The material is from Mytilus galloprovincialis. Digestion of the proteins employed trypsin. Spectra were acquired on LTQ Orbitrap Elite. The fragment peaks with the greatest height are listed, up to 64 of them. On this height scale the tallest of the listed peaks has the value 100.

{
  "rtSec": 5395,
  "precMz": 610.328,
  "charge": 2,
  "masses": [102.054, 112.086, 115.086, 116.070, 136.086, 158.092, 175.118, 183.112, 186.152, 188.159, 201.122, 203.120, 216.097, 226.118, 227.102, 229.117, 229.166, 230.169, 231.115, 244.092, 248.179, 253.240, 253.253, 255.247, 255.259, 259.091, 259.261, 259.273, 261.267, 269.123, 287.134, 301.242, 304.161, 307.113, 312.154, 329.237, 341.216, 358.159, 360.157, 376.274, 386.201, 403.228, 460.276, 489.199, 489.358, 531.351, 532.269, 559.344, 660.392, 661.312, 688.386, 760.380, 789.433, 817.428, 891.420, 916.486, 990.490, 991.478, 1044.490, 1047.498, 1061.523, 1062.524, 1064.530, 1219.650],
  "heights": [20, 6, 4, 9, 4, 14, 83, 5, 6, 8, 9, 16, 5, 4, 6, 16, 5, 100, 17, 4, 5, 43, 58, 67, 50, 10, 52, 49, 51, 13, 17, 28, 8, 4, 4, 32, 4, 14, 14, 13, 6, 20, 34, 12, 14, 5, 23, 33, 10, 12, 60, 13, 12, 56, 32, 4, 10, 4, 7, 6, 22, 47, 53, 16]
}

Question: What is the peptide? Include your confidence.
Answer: (tmt)-VMVEEVER 99%

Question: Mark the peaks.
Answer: [(175.12, "y1"), (304.16, "y2"), (403.23, "y3"), (532.27, "y4"), (661.31, "y5"), (760.38, "y6"), (891.42, "y7"), (329.24, "b1"), (460.28, "b2"), (559.34, "b3"), (688.39, "b4"), (817.43, "b5"), (158.09, "y1-NH3"), (287.13, "y2-NH3"), (386.20, "y3-NH3"), (301.24, "a1"), (531.35, "a3"), (660.39, "a4"), (789.43, "a5"), (1219.65, "prec"), (358.16, "int(VEE)"), (360.16, "int(MVE)"), (489.20, "int(MVEE)"), (102.05, "immonium E"), (112.09, "immonium R-NH3"), (230.17, "cleaved tag")]

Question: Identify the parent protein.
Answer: Uncharacterized protein (MGAL_10B066205, A0A8B6CTF2), residues 103 to 110.

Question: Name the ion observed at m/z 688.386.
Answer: Assignment for m/z 688.386: b4, i.e. the first 4 residues (VMVE), charge 1+.

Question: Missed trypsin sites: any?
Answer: No site was missed.

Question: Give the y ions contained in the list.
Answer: y1, y2, y3, y4, y5, y6 and y7.